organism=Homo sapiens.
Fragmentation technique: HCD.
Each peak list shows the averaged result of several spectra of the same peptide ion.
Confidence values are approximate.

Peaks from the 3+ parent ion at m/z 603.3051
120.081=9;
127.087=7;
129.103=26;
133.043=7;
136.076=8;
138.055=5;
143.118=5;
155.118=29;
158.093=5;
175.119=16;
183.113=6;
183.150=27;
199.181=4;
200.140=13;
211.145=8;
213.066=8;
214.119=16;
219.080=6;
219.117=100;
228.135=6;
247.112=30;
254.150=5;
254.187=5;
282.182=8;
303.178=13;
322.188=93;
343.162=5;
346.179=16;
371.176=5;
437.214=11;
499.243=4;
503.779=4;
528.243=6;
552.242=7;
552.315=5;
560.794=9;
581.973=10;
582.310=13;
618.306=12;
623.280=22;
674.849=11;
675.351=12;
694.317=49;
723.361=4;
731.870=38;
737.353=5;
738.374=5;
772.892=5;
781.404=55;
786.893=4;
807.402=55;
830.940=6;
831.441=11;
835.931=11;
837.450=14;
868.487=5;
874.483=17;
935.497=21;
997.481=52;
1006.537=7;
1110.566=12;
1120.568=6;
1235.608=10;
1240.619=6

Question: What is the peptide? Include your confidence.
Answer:
1) M[Oxidation]VVNIDNAKLAADDFR (0.99)

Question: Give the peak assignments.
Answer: y1 (175.119), y2 (322.188), y3 (437.214), y4 (552.242), y5 (623.280), y6 (694.317), y7 (807.402), y8 (935.497), y9 (1006.537), y10 (1120.568), y10++ (560.794), y11 (1235.608), y11++ (618.306), y12++ (674.849), y13++ (731.870), y14++ (781.404), y15++ (830.940), b2 (247.112), b3 (346.179), y1-NH3 (158.093), y13-NH3++ (723.361), y14-NH3++ (772.892), b2-CH4SO (183.113), b3-CH4SO (282.182), b7-CH4SO (738.374), prec-CH4SO+++ (581.973), internal-AK (200.140), internal-VN (214.119), internal-NI (228.135), internal-NID (343.162), imm(F) (120.081), prec-CH4SO+++ M+1 (582.310), y12++ M+1 (675.351), y15++ M+1 (831.441)

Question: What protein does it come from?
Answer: Keratin, type I cuticular Ha2 (KRT32, Q14532), residues 167 to 182.